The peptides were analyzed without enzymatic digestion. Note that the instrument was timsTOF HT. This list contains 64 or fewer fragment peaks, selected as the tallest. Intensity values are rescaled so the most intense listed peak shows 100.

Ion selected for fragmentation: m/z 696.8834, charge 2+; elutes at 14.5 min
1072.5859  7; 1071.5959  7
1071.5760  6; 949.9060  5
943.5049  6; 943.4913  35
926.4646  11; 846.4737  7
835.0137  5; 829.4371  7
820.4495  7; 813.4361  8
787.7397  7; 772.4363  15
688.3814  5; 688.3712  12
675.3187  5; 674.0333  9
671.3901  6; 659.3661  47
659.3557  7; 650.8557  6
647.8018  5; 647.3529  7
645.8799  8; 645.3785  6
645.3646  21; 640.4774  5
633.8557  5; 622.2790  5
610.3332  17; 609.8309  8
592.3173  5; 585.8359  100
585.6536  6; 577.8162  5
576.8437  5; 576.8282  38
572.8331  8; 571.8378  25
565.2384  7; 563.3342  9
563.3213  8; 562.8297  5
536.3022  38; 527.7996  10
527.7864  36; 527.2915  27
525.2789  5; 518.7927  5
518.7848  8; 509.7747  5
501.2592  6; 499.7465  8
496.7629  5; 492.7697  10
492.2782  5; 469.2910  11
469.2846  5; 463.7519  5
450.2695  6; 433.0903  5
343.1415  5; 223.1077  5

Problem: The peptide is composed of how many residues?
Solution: It has 14 residues.

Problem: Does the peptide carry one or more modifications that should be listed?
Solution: Modifications to report: none.

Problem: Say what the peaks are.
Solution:
y2 223.1077
y4 450.2695
b5 469.2910
b7 671.3901
b8 772.4363
b9 829.4371
b10 943.4913
b11 1071.5959
b11^2 536.3022
b12^2 585.8359
b13^2 659.3661
b10-NH3 926.4646
b11-H2O^2 527.2915
b11-NH3^2 527.7864
b12-H2O^2 576.8282
b13-NH3^2 650.8557
precursor-NH3^2 688.3712

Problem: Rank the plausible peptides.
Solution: {"AGLARTTTGNKVFG": "99%"}